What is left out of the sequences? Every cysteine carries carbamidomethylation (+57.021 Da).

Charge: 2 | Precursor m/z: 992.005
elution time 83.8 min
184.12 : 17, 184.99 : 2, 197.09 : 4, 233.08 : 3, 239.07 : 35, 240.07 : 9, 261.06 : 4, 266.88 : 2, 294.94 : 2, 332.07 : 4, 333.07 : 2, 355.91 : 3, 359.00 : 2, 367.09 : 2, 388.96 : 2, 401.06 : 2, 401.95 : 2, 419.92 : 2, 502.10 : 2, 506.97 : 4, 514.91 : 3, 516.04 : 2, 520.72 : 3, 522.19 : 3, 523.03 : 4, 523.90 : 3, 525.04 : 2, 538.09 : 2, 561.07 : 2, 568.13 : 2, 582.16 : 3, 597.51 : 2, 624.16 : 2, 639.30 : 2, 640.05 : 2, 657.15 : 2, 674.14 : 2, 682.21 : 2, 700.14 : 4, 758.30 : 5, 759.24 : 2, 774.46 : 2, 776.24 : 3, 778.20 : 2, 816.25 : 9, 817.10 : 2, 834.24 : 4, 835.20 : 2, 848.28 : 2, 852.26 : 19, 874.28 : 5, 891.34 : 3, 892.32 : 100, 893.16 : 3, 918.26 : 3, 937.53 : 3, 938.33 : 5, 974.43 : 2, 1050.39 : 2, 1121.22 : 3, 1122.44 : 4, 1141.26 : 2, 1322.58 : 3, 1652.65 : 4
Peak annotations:
- 538.09: y4
- 937.53: y8
- 261.06: b2
- 332.07: b3
- 233.08: a2
Best hit: M[+15.9949]LASAGDTVAIGTIQESFR [probable]
Mods: oxidation on M1 | Calculated mass: 1981.9779 Da | Share of listed intensity explained: 4% | Cleavages seen: 4 of 18 | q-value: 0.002 | Order not shown by the fragments: M1-L2, S4-I11, G12-Q15, E16-R19

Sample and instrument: The study's record names Vibrio cholerae O1 biovar El Tor str. N16961 and Vibrio phage ICP1_2006_E. The sample: strain: ICP1_2006_Dha_E deltaCRISPR deltacas2-3; material: purified ICP1 virions; genotype: PLE-negative host; treatment: infection with ICP1_2006_Dha_E deltaCRISPR deltacas2-3 at MOI 2.5. Proteins were digested with trypsin. The spectra come from Orbitrap Fusion Lumos, and fragmentation was by HCD. Fragments were measured at unit resolution, so match them within 0.5 m/z.